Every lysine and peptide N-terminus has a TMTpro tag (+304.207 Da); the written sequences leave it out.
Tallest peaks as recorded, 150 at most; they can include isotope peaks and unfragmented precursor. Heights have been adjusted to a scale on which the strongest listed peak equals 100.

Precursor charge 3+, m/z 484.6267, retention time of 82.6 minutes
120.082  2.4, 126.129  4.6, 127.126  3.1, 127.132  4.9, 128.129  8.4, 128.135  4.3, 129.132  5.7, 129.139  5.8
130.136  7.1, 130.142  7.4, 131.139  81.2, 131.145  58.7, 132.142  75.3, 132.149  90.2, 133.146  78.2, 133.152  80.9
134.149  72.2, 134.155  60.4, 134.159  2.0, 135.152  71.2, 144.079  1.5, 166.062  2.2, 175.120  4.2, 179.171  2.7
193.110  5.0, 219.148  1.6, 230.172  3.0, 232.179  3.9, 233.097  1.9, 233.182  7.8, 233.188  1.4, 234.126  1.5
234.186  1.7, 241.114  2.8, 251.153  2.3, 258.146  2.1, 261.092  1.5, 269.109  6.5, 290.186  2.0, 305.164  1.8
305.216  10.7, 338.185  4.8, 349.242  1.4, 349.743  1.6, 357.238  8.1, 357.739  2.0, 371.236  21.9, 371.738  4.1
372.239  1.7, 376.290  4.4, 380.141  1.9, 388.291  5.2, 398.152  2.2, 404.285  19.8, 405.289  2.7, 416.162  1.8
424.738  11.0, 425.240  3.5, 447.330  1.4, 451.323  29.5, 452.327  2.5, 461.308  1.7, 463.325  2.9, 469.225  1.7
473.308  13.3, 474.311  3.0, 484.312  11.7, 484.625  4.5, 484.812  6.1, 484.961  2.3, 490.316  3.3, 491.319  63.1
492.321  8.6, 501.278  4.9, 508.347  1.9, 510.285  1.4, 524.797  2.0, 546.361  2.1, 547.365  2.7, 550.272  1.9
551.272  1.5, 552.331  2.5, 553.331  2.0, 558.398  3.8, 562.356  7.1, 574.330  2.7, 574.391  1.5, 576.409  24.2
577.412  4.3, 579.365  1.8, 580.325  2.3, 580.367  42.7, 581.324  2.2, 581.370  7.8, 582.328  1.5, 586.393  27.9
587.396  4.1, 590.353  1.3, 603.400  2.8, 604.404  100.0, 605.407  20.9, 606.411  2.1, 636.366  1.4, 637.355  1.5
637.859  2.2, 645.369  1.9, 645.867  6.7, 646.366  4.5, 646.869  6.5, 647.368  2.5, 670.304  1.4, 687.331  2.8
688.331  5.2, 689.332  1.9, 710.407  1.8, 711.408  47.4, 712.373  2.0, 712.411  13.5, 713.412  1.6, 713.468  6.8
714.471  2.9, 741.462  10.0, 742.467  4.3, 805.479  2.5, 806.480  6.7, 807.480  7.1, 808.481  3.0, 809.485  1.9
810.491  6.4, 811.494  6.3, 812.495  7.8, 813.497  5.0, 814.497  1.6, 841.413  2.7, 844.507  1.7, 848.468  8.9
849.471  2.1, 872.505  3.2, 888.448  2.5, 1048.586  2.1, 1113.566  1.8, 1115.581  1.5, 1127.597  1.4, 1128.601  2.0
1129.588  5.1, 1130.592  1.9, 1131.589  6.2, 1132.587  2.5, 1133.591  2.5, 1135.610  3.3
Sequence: VSLHMEK (confidence 99%)
Mods: only the fixed ones | Chemical formula: C52[13C]14H112N12[15N]4O17S | Calculated monoisotopic mass: 1450.8463 Da | Precursor error: +8.2 ppm | Explained intensity: 84% | Neutral mass: 1450.858 Da | Stretches of unproven order: none
What each peak is: 126.129 reporter | 127.126 reporter | 127.132 reporter | 128.129 reporter | 128.135 reporter | 129.132 reporter | 129.139 reporter | 130.136 reporter | 130.142 reporter | 131.139 reporter | 131.145 reporter | 132.142 reporter | 132.149 reporter | 133.146 reporter | 133.152 reporter | 134.149 reporter | 134.155 reporter | 134.159 reporter | 135.152 reporter | 233.097 ME-CO internal | 241.114 HM-CO internal | 251.153 LH internal | 261.092 ME internal | 269.109 HM internal | 305.216 tag ion | 338.185 SLH internal | 371.236 b4++ | 371.738 b4++ isotope | 372.239 b4++ 2nd isotope | 376.290 a1 | 380.141 HME-H2O internal | 398.152 HME internal | 404.285 b1 | 405.289 b1 isotope | 424.738 y4++ | 425.240 y4++ isotope | 451.323 y1 | 452.327 y1 isotope | 463.325 a2 | 469.225 SLHM internal | 473.308 b2-H2O | 474.311 b2-H2O isotope | 484.625 p+++ | 484.961 p+++ isotope | 491.319 b2 | 492.321 b2 isotope | 501.278 b6++ | 524.797 y6++ | 562.356 y2-H2O | 576.409 a3 | 577.412 a3 isotope | 580.367 y2 | 581.370 y2 isotope | 586.393 b3-H2O | 587.396 b3-H2O isotope | 604.404 b3 | 605.407 b3 isotope | 606.411 b3 2nd isotope | 711.408 y3 | 712.411 y3 isotope | 713.412 y3 2nd isotope | 713.468 a4 | 714.471 a4 isotope | 741.462 b4 | 742.467 b4 isotope | 844.507 a5 | 848.468 y4 | 849.471 y4 isotope | 872.505 b5 | 1048.586 y6

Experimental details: Origin (species): Mus musculus. Recorded for this sample: run type: fraction series; material: hippocampus; fraction: 8. The proteins were cleaved with trypsin. Acquisition details: instrument Orbitrap Exploris 480, fragmentation HCD.